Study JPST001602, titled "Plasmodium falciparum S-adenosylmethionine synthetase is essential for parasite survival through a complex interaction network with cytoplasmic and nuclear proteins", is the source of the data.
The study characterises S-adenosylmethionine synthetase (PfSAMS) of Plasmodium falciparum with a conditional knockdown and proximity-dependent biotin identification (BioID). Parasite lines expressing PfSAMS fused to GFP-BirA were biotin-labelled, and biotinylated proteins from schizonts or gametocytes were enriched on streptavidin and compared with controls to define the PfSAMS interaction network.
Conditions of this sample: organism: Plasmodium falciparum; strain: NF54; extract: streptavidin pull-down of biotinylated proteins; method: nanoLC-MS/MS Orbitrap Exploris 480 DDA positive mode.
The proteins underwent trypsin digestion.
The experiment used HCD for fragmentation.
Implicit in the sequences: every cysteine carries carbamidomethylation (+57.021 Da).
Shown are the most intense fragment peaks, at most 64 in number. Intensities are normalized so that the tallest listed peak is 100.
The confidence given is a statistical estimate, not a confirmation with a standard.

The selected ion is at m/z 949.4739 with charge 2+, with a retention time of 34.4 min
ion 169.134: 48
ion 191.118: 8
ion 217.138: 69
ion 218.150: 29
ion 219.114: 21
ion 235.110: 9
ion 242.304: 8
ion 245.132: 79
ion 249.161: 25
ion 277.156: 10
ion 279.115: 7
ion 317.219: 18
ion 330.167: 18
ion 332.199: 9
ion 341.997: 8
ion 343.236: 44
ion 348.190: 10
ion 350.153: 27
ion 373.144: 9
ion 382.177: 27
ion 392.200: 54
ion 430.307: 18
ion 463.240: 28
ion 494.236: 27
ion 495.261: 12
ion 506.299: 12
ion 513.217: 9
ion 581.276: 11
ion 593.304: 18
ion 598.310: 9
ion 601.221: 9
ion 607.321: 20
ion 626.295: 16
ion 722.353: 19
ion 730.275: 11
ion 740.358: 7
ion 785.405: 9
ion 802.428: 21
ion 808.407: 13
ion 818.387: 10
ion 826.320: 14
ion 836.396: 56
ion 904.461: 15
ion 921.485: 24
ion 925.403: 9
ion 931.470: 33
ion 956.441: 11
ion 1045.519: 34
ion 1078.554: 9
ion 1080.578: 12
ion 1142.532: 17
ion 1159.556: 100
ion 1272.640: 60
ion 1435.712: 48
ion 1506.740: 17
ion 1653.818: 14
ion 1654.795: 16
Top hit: LMFAYINNENEELVAK
ID confidence: 0.99
Lower-ranked matches: none
Elemental formula: C85H132N20O27S | Calculated monoisotopic mass: 1896.9292 Da | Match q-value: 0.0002 | Stretches of unproven order: L1-M2, N10-E12, A15-K16
Peaks accounted for: 218.150 [y2+] | 317.219 [y3+] | 430.307 [y4+] | 802.428 [y7+] | 931.470 [y8+] | 1045.519 [y9+] | 1159.556 [y10+] | 1272.640 [y11+] | 1435.712 [y12+] | 1506.740 [y13+] | 1653.818 [y14+] | 245.132 [b2+] | 392.200 [b3+] | 463.240 [b4+] | 626.295 [b5+] | 785.405 [y7-NH3+] | 1142.532 [y10-NH3+] | 836.396 [b7-NH3+] | 217.138 [a2+] | 598.310 [a5+] | 191.118 [int(FA-CO)] | 219.114 [int(FA)] | 235.110 [int(AY)] | 249.161 [int(YI-CO)] | 277.156 [int(YI)] | 279.115 [int(MF)] | 348.190 [int(AYI)] | 350.153 [int(MFA)] | 382.177 [int(FAY)] | 495.261 [int(FAYI)] | 513.217 [int(MFAY)]